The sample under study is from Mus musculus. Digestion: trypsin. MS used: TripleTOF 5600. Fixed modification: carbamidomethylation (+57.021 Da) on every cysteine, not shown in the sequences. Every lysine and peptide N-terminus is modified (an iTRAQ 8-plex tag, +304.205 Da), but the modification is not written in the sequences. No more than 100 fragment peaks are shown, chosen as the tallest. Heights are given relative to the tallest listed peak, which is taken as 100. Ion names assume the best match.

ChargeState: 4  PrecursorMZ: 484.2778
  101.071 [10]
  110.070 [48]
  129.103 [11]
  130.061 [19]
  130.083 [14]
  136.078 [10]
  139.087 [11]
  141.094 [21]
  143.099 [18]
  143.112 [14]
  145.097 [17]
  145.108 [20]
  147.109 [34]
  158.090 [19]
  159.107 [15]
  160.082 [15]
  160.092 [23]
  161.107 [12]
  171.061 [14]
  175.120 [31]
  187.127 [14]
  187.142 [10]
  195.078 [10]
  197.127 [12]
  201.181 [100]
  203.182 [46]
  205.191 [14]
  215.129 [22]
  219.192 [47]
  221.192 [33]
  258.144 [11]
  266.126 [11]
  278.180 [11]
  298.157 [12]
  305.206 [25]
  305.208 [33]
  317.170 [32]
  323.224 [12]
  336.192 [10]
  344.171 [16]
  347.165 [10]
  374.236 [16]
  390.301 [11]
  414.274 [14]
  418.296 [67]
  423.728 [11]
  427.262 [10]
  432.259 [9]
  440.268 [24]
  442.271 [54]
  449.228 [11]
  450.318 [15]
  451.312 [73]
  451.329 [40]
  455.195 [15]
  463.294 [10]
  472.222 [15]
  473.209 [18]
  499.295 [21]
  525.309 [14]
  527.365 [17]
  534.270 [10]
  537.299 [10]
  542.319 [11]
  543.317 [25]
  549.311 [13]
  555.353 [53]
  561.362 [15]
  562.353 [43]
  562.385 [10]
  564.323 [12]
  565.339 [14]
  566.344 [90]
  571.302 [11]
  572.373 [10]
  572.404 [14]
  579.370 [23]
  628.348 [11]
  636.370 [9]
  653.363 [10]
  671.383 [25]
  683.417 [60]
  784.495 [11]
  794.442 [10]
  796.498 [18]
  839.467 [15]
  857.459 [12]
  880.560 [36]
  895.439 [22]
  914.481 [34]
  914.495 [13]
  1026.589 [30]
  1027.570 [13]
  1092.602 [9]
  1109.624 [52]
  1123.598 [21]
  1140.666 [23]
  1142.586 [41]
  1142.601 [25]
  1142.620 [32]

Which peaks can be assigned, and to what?
y1+ +K = 451.312 | y2+ +D = 566.344 | b1+ +H = 442.271 | b2+ +T = 543.317 | b3+ +Q = 671.383 | b3++ = 336.192 | b4+ +W = 857.459 | b5+ +G = 914.481 | b6+ +L = 1027.570 | b7+ +D = 1142.586 | b8++ +L = 628.348 | y2-NH3+ = 549.311 | b2-H2O+ = 525.309 | b3-H2O+ = 653.363 | b5-NH3++ = 449.228 | a1+ = 414.274 | int(WGLD) = 472.222 | imm Q = 101.071 | imm H = 110.070

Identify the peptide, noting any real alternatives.
HTQWGLDLLDK
P(correct): 99%